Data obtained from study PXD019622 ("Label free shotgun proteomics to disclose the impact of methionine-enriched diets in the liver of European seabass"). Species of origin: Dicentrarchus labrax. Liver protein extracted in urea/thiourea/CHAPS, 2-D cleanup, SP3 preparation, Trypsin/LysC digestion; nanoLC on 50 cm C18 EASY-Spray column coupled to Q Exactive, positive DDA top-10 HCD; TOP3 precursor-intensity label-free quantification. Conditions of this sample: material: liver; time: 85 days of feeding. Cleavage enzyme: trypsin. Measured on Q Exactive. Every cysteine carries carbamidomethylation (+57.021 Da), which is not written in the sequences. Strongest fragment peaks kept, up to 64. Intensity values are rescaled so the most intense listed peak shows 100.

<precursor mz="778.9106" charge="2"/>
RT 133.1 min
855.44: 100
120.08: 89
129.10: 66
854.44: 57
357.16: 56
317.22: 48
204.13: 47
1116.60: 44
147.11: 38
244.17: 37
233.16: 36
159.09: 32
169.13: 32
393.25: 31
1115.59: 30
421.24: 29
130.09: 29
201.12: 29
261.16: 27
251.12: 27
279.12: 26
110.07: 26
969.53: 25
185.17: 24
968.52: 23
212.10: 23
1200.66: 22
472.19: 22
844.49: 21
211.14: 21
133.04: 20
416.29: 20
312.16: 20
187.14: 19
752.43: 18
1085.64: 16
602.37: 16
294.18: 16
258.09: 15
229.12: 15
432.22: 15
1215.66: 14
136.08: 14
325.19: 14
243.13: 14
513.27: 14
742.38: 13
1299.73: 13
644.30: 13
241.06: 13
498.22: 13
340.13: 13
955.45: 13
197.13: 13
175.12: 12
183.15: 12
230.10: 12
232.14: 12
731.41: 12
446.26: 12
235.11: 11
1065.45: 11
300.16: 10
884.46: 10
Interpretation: CPVDLQLEWVLGK - 99%
Chemical formula: C71H113N17O20S
Calculated monoisotopic mass: 1555.8069 Da
Precursor mass error: -0.1 ppm
Share of listed intensity explained: 34%
Organism: Dicentrarchus labrax
Order taken from the database: C1-P2, L5-Q6
Annotation: 147.11 [y_1 +K], 204.13 [y_2 +G], 317.22 [y_3 +L], 416.29 [y_4 +V], 602.37 [y_5 +W], 731.41 [y_6 +E], 844.49 [y_7 +L], 1085.64 [y_9 +LQ], 1200.66 [y_10 +D], 1299.73 [y_11 +V], 258.09 [b_2 +CP], 357.16 [b_3 +V], 472.19 [b_4 +D], 955.45 [b_8], 129.10 [y_1-H2O], 130.09 [y_1-NH3], 133.04 [a_1], 230.10 [a_2], 312.16 [internal PVD], 159.09 [immonium W]